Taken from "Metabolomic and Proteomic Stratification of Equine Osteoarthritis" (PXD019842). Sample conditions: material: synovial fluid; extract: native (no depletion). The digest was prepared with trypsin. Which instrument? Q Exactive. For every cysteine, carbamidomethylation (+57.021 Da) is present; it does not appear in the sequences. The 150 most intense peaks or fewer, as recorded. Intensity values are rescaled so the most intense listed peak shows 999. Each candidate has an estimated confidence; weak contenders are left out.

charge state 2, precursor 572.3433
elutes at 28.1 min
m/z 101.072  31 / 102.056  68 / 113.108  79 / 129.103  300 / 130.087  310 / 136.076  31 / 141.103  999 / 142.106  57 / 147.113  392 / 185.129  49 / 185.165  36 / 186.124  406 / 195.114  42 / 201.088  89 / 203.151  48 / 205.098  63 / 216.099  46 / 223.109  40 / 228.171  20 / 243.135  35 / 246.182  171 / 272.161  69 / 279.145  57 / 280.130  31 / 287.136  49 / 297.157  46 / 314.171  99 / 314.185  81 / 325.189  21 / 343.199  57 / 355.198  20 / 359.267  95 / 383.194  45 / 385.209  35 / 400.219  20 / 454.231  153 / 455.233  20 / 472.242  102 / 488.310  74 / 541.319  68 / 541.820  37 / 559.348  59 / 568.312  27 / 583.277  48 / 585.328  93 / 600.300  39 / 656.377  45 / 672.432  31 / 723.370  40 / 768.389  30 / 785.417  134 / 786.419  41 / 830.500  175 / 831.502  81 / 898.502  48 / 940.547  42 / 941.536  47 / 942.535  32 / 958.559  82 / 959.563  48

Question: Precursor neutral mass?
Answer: By the relation M = (m/z − 1.00728) × 2, M is 1142.672 Da.

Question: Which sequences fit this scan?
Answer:
- ISRLDAELVK (99%)

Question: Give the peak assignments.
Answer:
- 147.113: y1
- 130.087: y1-NH3
- 129.103: y1-H2O
- 246.182: y2
- 785.417: b7
- 314.171: internal AEL
- 359.267: y3
- 488.310: y4
- 102.056: imm(E)
- 559.348: y5
- 898.502: b8
- 656.377: b6
- 786.419: b7 13C
- 768.389: b7-NH3
- 568.312: b5-NH3
- 228.171: y2-H2O

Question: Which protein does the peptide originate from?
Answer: Charged multivesicular body protein 5 (CHMP5, A0A5F5PNR8), residues 35 to 44 (shared; other genes: 1).